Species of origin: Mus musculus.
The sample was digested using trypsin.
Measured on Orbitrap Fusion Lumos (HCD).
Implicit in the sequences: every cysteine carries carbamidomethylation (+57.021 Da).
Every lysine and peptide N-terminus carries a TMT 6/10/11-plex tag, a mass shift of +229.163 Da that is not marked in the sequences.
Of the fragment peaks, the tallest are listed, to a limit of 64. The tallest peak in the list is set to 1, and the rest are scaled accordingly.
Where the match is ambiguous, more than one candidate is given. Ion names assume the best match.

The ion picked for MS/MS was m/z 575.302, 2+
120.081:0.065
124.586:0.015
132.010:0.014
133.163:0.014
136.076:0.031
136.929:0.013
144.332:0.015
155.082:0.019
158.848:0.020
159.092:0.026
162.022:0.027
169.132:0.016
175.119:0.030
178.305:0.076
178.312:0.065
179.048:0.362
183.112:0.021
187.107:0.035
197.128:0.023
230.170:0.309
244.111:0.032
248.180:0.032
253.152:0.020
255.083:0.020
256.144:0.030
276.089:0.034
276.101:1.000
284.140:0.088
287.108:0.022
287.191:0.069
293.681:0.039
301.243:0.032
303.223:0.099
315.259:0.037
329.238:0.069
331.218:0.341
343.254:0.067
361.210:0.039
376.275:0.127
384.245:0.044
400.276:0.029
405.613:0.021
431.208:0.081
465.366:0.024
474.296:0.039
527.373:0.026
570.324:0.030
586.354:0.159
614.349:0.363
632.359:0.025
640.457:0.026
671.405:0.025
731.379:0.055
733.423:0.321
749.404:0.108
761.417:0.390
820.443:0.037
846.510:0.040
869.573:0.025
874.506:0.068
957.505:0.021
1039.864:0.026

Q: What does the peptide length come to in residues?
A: Residue count: 7.

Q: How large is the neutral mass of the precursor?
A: Evaluating 2 × (m/z − 1.00728) gives 1148.589 Da.

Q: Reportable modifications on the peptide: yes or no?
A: Nope.

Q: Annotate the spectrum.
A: 276.101: y2 | 761.417: b4 | 614.349: b3 | 179.048: y1 | 331.218: b1 | 733.423: a4 | 230.170: intact tag | 586.354: a3 | 303.223: a1 | 284.140: internal PW | 431.208: internal PWF | 874.506: b5 | 120.081: Imm-F | 846.510: a5 | 256.144: internal PW-CO | 400.276: a2 | 159.092: Imm-W

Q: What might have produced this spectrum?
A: TPWFLPC (confidence 0.90)

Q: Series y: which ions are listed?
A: y1 and y2.

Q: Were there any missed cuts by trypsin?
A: Zero missed sites.